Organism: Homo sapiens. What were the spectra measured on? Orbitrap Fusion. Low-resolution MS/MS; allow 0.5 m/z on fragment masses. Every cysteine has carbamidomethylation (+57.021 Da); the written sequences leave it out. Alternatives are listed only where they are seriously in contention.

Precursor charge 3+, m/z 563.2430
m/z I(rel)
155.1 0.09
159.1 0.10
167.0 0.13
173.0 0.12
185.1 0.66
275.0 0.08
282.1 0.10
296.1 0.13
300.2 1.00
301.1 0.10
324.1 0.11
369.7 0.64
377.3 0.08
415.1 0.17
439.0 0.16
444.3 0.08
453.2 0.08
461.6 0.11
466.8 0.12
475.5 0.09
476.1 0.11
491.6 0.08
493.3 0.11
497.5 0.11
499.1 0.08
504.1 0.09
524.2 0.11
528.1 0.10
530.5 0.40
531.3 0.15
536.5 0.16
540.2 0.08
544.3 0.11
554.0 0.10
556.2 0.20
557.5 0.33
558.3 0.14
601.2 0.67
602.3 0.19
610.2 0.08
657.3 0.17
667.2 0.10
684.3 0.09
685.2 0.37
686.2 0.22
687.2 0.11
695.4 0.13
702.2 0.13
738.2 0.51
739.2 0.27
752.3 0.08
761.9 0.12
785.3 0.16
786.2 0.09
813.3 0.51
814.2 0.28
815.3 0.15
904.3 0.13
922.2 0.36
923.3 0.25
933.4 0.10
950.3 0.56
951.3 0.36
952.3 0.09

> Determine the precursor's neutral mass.
It is 1686.707 Da, since (m/z − 1.00728) × 3 gives that value.

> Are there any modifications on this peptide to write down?
Yes, modified as follows: a heavy SILAC label on R1 and a heavy SILAC label on R12.

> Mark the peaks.
159.1	imm(W)
167.0	y1-H2O+
185.1	y1+
282.1	y2-H2O+
300.2	y2+
369.7	y5++
415.1	y3+
466.8	b7-H2O++
476.1	b7++
544.3	b8++
556.2	b4+
557.5	precursor-H2O+++
601.2	y4+
602.3	y4+ isotope
667.2	b5-H2O+
685.2	b5+
738.2	y5+
739.2	y5+ isotope
752.3	b11++ or y11-H2O++
813.3	b6+
814.2	b6+ isotope
950.3	b7+
951.3	b7+ isotope

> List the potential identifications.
{"R[Label:13C(6)15N(4)]MEEEQHHWDDR[Label:13C(6)15N(4)]": "almost certain"}

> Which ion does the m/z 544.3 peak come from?
The peak at m/z 544.3 belongs to b8++, i.e. the first 8 residues (RMEEEQHH), charge 2+.

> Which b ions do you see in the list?
b4, b5, b6, b7 and b8.

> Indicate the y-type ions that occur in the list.
y1, y2, y3, y4 and y5.